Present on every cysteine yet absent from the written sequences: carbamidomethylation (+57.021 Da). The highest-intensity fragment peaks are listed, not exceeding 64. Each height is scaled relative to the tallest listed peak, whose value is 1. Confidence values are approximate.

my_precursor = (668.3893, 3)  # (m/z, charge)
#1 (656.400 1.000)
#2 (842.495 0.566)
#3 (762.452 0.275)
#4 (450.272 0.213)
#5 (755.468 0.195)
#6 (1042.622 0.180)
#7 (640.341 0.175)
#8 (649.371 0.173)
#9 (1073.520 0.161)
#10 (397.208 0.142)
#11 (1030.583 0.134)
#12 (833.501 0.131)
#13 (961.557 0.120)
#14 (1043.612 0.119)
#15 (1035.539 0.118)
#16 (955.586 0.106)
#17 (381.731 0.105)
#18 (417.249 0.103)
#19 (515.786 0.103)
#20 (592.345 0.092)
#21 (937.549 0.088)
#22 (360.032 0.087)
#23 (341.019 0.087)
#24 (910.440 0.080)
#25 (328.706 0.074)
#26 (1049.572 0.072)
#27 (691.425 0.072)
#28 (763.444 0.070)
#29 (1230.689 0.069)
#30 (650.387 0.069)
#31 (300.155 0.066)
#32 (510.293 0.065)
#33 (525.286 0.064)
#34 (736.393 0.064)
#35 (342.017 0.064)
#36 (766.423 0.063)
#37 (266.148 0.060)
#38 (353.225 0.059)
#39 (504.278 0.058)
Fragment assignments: y6 656.400; y6++ 328.706; y7 755.468; y8 842.495; y9 955.586; y10 1042.622; b3 266.148; b5 450.272; b7 592.345; b8 649.371; b9 762.452; b10 833.501; b11 961.557; b12-H2O 1030.583; b14-H2O 1230.689; internal GLE 300.155; internal PGLE 397.208; internal PGLEI 510.293
Peptide call: APPAIAAGLAQSLSVPGLEIK
How sure: 99%
Could also be: none
PTMs: none
Molecular formula: C91H155N23O27
Monoisotopic mass: 2002.1463 Da
Precursor error: -0.1 ppm
Cleavages seen: 11 of 20
Source protein: Arginine--tRNA ligase (argS, Q1D785)
Position in protein: 56-76
Species: Myxococcus xanthus
Order not fixed by the main ion series: A1-P3, A4-I5, P16-K21

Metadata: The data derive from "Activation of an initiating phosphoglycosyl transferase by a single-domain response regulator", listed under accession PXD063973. Species of origin: Myxococcus xanthus DK 1622. Protein digestion was performed with trypsin. Instrument: Orbitrap Exploris 480 (fragmentation by HCD).